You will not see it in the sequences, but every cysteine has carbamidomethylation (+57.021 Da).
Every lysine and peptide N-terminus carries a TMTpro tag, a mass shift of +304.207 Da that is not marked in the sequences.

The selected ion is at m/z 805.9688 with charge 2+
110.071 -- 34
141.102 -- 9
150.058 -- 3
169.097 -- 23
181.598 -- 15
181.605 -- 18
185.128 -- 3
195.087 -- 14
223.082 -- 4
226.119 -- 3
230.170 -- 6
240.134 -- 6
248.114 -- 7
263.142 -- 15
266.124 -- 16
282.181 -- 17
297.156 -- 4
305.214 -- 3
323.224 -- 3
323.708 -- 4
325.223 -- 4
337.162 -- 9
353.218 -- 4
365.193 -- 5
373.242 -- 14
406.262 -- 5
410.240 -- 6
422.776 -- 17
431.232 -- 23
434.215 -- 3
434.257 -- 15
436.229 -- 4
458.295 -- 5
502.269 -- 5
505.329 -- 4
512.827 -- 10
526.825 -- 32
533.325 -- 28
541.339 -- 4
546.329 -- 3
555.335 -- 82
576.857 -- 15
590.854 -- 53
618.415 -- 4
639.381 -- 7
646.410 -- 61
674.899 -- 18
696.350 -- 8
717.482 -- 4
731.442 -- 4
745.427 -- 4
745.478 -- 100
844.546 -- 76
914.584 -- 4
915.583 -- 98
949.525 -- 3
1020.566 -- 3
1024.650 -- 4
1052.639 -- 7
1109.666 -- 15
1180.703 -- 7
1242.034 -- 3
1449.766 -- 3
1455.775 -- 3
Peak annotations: 150.058 y1 | 263.142 y2 | 431.232 y4 | 502.269 y5 | 696.350 y7 | 434.257 b1 | 533.325 b2 | 646.410 b3 | 745.478 b4 | 844.546 b5 | 915.583 b6 | 1052.639 b7 | 526.825 b7^2 | 1109.666 b8 | 555.335 b8^2 | 1180.703 b9 | 590.854 b9^2 | 639.381 b10^2 | 674.899 b11^2 | 731.442 b12^2 | 546.329 b8-H2O^2 | 406.262 a1 | 505.329 a2 | 618.415 a3 | 717.482 a4 | 1024.650 a7 | 141.102 int AP-CO | 169.097 int AP | 185.128 int AL | 195.087 int HG | 226.119 int GAP | 240.134 int APA | 266.124 int AHG | 282.181 int PAL | 297.156 int GAPA | 337.162 int AHGA | 353.218 int APAL | 365.193 int VAHG | 110.071 imm. H | 305.214 cleaved tag
What it could be:
1. EVLVVAHGAPALM, probability 99%
Modified residues: only the fixed ones
Elemental formula: C67[13C]7H124N16[15N]2O19S
Calculated monoisotopic mass: 1609.9186 Da
Matched intensity: 84%
Bonds covered: 12 of 12
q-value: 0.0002
Protein match: Matrix remodeling-associated protein 8 (Mxra8, Q9DBV4)
Residues: 171-183
Protein's organism: Mus musculus
Precursor neutral mass: 1609.923 Da
Termini: one end was not made by the enzyme
Residues the ladder does not order: none

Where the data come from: Sample organism: Mus musculus. The study develops a luminescence-based high-throughput assay for GLUT4 translocation and identifies a small-molecule insulin sensitizer that acts through Unc119 proteins, independently of PPAR. Proteomics samples were TMTpro 16-plex labelled, pooled and fractionated, so each run holds a mix of conditions. Conditions of this sample: multiplex: pooled TMTpro-16plex channels of mixed experimental conditions. Digestion of the proteins employed trypsin. MS2 spectra: HCD, acquired on Orbitrap Eclipse.